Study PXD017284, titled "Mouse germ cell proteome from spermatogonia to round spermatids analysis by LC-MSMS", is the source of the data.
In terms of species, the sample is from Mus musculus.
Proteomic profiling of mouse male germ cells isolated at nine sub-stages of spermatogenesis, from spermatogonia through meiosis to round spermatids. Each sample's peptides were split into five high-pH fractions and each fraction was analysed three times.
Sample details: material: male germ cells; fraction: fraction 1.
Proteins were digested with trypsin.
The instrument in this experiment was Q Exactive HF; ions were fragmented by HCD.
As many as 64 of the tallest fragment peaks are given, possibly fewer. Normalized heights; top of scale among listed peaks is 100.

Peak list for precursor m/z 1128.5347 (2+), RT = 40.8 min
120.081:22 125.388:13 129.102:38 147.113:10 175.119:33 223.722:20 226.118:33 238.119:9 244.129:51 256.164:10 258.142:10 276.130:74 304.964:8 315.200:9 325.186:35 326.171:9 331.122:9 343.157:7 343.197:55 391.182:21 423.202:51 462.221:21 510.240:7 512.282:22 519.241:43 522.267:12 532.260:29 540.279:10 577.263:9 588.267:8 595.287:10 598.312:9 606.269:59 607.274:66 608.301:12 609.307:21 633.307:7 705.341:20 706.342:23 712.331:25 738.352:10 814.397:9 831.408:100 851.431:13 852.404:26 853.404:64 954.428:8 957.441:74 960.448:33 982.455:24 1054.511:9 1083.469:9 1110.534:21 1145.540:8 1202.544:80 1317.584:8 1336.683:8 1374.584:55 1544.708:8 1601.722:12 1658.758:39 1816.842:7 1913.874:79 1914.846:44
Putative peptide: DKVPSAGGGIGDGGQEPTTGNWR [99%]
Elemental formula: C94H146N30O35 | Precursor mass error: -0.8 ppm | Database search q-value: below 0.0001
Peak labels:
120.081 22 unknown
125.388 13 unknown
129.102 38 unknown
147.113 10 unknown
175.119 33 y1
223.722 20 unknown
226.118 33 b2-H2O
238.119 9 unknown
244.129 51 b2
256.164 10 unknown
258.142 10 unknown
276.130 74 unknown
304.964 8 unknown
315.200 9 a3
325.186 35 b3-H2O
326.171 9 b3-NH3
331.122 9 unknown
343.157 7 internal GIGD
343.197 55 b3
391.182 21 unknown
423.202 51 unknown
462.221 21 unknown
510.240 7 unknown
512.282 22 unknown
519.241 43 b12-NH3 2+
522.267 12 unknown
532.260 29 y4
540.279 10 unknown
577.263 9 unknown
588.267 8 unknown
595.287 10 unknown
598.312 9 b6
606.269 59 unknown
607.274 66 unknown
608.301 12 unknown
609.307 21 unknown
633.307 7 y5
705.341 20 unknown
706.342 23 unknown
712.331 25 unknown
738.352 10 unknown
814.397 9 unknown
831.408 100 y7
851.431 13 unknown
852.404 26 unknown
853.404 64 unknown
954.428 8 unknown
957.441 74 y20 2+
960.448 33 y8
982.455 24 unknown
1054.511 9 b12
1083.469 9 unknown
1110.534 21 unknown
1145.540 8 y10
1202.544 80 y11
1317.584 8 y12
1336.683 8 unknown
1374.584 55 y13
1544.708 8 y15
1601.722 12 y16
1658.758 39 y17
1816.842 7 y19
1913.874 79 y20
1914.846 44 unknown